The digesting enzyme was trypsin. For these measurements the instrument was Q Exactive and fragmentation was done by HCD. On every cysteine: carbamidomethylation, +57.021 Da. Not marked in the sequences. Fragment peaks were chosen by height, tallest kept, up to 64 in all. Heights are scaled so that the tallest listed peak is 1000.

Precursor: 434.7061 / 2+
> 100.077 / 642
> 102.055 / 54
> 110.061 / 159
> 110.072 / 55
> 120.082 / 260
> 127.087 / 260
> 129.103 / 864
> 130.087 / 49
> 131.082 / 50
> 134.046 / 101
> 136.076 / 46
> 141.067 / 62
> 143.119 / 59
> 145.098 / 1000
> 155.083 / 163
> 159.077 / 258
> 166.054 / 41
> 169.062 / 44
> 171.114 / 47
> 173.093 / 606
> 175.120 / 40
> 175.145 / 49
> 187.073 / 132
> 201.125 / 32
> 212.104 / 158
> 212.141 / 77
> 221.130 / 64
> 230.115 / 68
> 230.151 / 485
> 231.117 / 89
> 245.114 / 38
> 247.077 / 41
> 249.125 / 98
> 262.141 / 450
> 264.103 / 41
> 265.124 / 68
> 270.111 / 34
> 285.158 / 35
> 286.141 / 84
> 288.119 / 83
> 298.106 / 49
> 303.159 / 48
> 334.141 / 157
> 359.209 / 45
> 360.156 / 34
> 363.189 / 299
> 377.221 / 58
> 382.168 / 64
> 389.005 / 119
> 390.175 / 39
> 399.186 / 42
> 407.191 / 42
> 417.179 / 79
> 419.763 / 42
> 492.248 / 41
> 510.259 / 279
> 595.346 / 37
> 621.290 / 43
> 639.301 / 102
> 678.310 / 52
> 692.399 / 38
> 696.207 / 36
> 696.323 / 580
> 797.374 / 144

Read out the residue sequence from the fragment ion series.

Precursor neutral mass is 867.398 Da (m/z 434.7061, charge state 2+).

y series, read from the C-terminus, starting from water plus a proton (19.018):
y1 134.046: +115.028 = D
y2 262.141: +128.095 = K
y3 363.189: +101.048 = T
y4 510.259: +147.070 = F
y5 639.301: +129.042 = E
y6 696.323: +57.022 = G
y7 797.374: +101.051 = T
Last y ion to whole peptide (MH+): 71.03 = A

The b ladder begins at 1.007 (a proton) and is read from the N-terminus:
b2 173.093: +172.086 = tentatively A + T, order unknown
b3 230.115: +57.022 = G

The spectrum is assigned to ATGEFTKD, calculated mass 867.397 Da.

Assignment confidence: very high, 99%
Explained peaks: 102.055 = immonium E, 120.082 = immonium F, 131.082 = internal TG-CO, 134.046 = y1, 141.067 = internal TG-H2O, 145.098 = a2, 155.083 = b2-H2O, 159.077 = internal TG, 169.062 = internal GE-H2O, 173.093 = b2, 187.073 = internal GE, 212.104 = b3-H2O, 212.141 = internal TK-H2O, 221.130 = internal FT-CO, 230.115 = b3, 230.151 = internal TK, 245.114 = y2-NH3, 249.125 = internal FT, 262.141 = y2, 270.111 = internal TGE-H2O, 288.119 = internal TGE, 334.141 = internal GEF, 359.209 = internal FTK-H2O, 363.189 = y3, 377.221 = internal FTK, 399.186 = y7++, 492.248 = y4-H2O, 510.259 = y4, 621.290 = y5-H2O, 639.301 = y5, 678.310 = y6-H2O, 696.323 = y6, 797.374 = y7